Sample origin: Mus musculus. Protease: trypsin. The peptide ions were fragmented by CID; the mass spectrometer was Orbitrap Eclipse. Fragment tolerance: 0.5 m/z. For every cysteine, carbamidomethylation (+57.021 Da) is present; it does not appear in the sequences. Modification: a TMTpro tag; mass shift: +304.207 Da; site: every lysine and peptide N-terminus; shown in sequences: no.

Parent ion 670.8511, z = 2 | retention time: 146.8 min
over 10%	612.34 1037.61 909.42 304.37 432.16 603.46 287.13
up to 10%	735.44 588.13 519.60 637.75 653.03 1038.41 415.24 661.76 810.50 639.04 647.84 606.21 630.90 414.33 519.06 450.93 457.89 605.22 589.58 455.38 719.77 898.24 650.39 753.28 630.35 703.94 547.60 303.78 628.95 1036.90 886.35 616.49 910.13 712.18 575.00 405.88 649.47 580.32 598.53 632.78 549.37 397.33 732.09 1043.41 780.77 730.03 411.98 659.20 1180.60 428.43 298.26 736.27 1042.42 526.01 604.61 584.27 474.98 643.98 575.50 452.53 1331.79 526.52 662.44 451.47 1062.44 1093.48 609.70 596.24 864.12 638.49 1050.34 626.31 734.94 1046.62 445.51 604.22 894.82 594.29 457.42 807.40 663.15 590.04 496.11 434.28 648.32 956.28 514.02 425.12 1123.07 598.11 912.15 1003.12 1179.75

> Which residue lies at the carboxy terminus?
V, valine.

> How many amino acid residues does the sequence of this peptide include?
Its length is 8 residues.

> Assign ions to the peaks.
y2-NH3 287.13, y2 304.37, y3-NH3 415.24, y3 432.16, y5 or b2-H2O 588.13, b2 606.21, y6 or b3-H2O 735.44, b3 753.28, b4 810.50, b5 909.42, b6 1037.61

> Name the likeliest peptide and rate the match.
DWFGVQWV - firm, 98%

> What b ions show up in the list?
b2, b3, b4, b5 and b6.

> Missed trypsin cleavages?
Zero.